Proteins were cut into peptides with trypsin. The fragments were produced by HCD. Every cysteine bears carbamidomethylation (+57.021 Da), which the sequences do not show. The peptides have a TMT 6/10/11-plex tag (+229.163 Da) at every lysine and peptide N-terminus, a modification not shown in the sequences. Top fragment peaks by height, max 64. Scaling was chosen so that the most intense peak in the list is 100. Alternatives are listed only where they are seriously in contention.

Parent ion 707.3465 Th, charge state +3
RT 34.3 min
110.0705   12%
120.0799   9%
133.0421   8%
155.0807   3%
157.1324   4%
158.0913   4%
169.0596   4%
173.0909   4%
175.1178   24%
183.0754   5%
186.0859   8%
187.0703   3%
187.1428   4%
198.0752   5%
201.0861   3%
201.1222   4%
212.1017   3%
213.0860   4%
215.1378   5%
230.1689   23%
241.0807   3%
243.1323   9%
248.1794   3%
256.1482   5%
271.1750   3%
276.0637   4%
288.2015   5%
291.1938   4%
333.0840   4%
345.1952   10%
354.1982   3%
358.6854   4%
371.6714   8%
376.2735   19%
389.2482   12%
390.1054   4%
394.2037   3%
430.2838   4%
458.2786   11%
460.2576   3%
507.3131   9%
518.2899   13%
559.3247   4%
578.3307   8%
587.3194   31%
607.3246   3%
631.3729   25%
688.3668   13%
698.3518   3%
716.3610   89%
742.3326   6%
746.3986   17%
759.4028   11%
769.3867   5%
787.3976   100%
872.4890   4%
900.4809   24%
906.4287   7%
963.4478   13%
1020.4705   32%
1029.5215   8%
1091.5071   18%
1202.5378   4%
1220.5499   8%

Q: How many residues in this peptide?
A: A total of 17 residues.

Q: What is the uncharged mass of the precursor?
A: It comes to 2119.018 Da, via (m/z − 1.00728) × 3.

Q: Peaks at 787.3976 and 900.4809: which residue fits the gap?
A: Difference 113.0833, in line with leucine or isoleucine (L/I) (residue mass 113.0841).

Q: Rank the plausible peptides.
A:
#1 DLEEALEAGGCDLETLR (confidence 99%)

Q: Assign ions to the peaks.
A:
mz,ion
175.1178,y1
288.2015,y2
389.2482,y3
518.2899,y4
631.3729,y5
746.3986,y6
906.4287,y7
963.4478,y8
1020.4705,y9
1091.5071,y10
1220.5499,y11
345.1952,b1
458.2786,b2
587.3194,b3
716.3610,b4
787.3976,b5
900.4809,b6
1029.5215,b7
158.0913,y1-NH3
271.1750,y2-NH3
1202.5378,y11-H2O
698.3518,b4-H2O
769.3867,b5-H2O
430.2838,a2
559.3247,a3
688.3668,a4
759.4028,a5
872.4890,a6
173.0909,internal EA-CO
183.0754,internal EA-H2O
186.0859,internal AGG
187.1428,internal TL-CO
201.0861,internal EA
215.1378,internal TL
243.1323,internal LE
276.0637,internal CD
333.0840,internal GCD
390.1054,internal GGCD
133.0421,Imm-C(cam)
230.1689,whole tag